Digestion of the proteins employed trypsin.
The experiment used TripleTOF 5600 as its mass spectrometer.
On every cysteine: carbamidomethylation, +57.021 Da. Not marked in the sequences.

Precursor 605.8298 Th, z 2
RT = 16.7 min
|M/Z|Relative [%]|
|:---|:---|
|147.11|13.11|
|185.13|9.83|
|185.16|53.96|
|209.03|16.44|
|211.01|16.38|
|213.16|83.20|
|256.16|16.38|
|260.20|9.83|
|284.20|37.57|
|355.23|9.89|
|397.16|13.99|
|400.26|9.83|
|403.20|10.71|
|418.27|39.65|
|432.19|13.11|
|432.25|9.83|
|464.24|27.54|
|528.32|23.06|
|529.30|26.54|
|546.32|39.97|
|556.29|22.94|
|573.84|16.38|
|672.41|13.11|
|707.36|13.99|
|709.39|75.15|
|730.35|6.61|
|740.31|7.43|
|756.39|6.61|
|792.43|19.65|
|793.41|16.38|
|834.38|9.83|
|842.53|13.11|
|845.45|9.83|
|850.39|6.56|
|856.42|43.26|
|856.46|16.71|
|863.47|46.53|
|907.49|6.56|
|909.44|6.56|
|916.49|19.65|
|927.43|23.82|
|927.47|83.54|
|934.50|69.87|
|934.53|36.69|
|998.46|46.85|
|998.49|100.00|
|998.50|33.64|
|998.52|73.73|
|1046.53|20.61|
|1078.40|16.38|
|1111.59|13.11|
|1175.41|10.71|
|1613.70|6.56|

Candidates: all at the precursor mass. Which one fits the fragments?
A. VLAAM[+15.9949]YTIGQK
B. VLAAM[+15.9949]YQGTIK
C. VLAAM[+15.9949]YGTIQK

B, i.e. VLAAM[+15.9949]YQGTIK. Compare the matched b and y ions: 12 for A, 14 for B and 12 for C.

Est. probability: 99%
Peak identities: 147.11 is y1; 185.16 is a2; 213.16 is b2; 260.20 is y2; 284.20 is b3; 355.23 is b4; 400.26 is y4-H2O; 418.27 is y4; 464.24 is y8^2+; 528.32 is y5-H2O; 529.30 is y5-NH3; 546.32 is y5; 556.29 is y10^2+; 709.39 is y6; 792.43 is y7-CH4SO; 856.42 is y7; 909.44 is y8-H2O; 927.47 is y8; 934.50 is y9-CH4SO; 998.50 is y9; 1046.53 is b10-H2O; 1111.59 is y10